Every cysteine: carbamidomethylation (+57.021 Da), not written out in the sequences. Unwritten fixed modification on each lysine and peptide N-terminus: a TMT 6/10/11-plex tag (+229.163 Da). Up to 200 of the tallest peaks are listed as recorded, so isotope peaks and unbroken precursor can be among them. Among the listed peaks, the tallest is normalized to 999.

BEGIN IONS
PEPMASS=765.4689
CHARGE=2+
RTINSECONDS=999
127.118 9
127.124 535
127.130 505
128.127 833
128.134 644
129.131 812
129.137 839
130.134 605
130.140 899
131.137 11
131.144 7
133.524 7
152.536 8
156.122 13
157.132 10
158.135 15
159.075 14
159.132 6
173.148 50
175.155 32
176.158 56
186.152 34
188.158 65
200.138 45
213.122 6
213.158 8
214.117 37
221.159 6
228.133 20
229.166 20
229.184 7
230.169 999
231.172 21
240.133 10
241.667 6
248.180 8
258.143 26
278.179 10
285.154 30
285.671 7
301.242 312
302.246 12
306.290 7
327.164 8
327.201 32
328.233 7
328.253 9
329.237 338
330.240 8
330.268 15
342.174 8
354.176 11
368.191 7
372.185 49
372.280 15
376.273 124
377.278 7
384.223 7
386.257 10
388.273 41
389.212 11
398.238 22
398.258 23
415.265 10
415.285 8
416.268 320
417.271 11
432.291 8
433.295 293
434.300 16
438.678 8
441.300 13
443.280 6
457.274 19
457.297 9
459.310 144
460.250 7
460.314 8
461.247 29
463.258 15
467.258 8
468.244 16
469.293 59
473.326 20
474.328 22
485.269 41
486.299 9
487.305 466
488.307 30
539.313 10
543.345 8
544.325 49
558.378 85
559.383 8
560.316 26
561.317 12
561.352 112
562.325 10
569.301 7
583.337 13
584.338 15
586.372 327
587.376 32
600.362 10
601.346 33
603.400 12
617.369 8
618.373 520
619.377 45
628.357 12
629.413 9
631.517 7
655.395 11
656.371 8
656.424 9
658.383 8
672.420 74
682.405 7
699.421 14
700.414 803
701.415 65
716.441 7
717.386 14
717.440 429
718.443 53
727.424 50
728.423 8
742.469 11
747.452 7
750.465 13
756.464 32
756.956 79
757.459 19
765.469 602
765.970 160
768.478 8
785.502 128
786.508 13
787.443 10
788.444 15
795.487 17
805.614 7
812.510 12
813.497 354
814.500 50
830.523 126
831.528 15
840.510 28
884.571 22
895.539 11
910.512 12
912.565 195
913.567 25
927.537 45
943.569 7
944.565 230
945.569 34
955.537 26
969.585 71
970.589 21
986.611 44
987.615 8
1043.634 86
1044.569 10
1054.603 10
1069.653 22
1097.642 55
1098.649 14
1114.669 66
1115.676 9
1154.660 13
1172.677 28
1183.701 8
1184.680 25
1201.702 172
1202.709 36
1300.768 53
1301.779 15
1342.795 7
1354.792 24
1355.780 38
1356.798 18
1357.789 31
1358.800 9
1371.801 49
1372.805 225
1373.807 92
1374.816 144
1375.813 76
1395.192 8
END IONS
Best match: VSAVNIVGQGK - 99%
Mods: only the fixed ones; Monoisotopic mass: 1528.9343 Da; Intensity explained: 88%; Bonds covered: 10 of 10; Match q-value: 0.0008; Precursor neutral mass: 1528.923 Da; Order taken from the database: none
Peaks accounted for: y1 376.273, y2 433.295, y3 561.352, y4 618.373, y5 717.440, y6 830.523, y7 944.565, y8 1043.634, y9 1114.669, y10 1201.702, b1 329.237, b2 416.268, b3 487.305, b4 586.372, b5 700.414, b6 813.497, b7 912.565, b8 969.585, b9 1097.642, b10 1154.660, y2-H2O 415.285, y3-H2O 543.345, y3-NH3 544.325, y4-H2O 600.362, y4-NH3 601.346, y7-NH3 927.537, y10-H2O 1183.701, y10-NH3 1184.680, b2-H2O 398.258, b3-H2O 469.293, b5-H2O 682.405, b6-H2O 795.487, b7-NH3 895.539, a1 301.242, a2 388.273, a3 459.310, a4 558.378, a5 672.420, a6 785.502, a7 884.571, a9 1069.653, precursor-H2O²⁺ 756.464, precursor-NH3²⁺ 756.956, precursor²⁺ 765.469, internal SA 159.075, internal NI-CO 200.138, internal IV 213.158, internal VN 214.117, internal NI 228.133, internal SAV-H2O 240.133, internal SAV 258.143, internal AVN 285.154, internal VNI 327.201, internal VGQG 342.174, internal SAVN 372.185, internal NIVG 384.223, internal AVNI 398.238, intact tag 230.169, tag reporter 127.118, tag reporter 127.124, tag reporter 127.130, tag reporter 128.127, tag reporter 128.134, tag reporter 129.131, tag reporter 129.137, tag reporter 130.134, tag reporter 130.140, tag reporter 131.137, tag reporter 131.144, intact tag 13C 231.172, a1 13C 302.246, b1 13C 330.240, y1 13C 377.278, b2 13C 417.271, y2 13C 434.300, a3 13C 460.314, b3 13C 488.307, a4 13C 559.383, b4 13C 587.376, y4 13C 619.377, b5 13C 701.415, y5 13C 718.443, precursor-NH3²⁺ 13C 757.459, precursor²⁺ 13C 765.970, a6 13C 786.508, b6 13C 814.500, y6 13C 831.528, b7 13C 913.567, y7 13C 945.569, b8 13C 970.589, b9 13C 1098.649, y9 13C 1115.676, y10 13C 1202.709

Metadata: Cleavage enzyme: trypsin. Precursors were fragmented using HCD.